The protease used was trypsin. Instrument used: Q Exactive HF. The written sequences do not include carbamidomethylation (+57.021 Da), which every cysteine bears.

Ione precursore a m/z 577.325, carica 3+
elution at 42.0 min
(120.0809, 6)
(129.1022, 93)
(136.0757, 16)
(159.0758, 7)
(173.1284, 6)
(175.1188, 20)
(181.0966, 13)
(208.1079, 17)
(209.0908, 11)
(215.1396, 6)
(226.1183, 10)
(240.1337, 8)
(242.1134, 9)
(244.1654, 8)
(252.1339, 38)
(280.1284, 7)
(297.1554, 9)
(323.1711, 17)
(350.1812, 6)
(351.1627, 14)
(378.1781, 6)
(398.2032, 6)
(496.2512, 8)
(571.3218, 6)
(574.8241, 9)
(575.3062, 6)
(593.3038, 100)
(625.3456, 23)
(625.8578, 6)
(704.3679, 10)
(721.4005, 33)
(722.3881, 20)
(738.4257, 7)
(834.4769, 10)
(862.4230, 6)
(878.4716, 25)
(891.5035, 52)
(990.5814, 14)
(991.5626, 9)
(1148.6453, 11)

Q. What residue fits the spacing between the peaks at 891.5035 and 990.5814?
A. Peak-to-peak difference 99.0779; matches valine (V), residue mass 99.0684.

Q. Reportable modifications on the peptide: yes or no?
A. No, nothing to report.

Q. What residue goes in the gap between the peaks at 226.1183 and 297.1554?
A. Spacing 71.0371 -> alanine (A), residue mass 71.0371.

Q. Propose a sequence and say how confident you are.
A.
* QPAALTGTVGIKPTYGR [99%]

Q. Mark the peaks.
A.
136.0757 immonium Y
159.0758 int(TG)
175.1188 y1+
208.1079 b2-H2O+
209.0908 b2-NH3+
215.1396 int(LT)
226.1183 b2+
240.1337 int(PAA)
280.1284 b3-NH3+
297.1554 b3+
350.1812 b4-H2O+
351.1627 b4-NH3+
378.1781 y3-NH3+
496.2512 y4+
571.3218 precursor-H2O+++
574.8241 y11++
593.3038 y5+
625.3456 y12++
704.3679 y6-NH3+
721.4005 y6+
722.3881 b8-H2O+
834.4769 y7+
878.4716 b10-H2O+
891.5035 y8+
990.5814 y9+
991.5626 b11-H2O+
1148.6453 y11+

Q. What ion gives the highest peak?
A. Peak m/z 593.3038 -> y5+: the last 5 residues (PTYGR), charge 1+.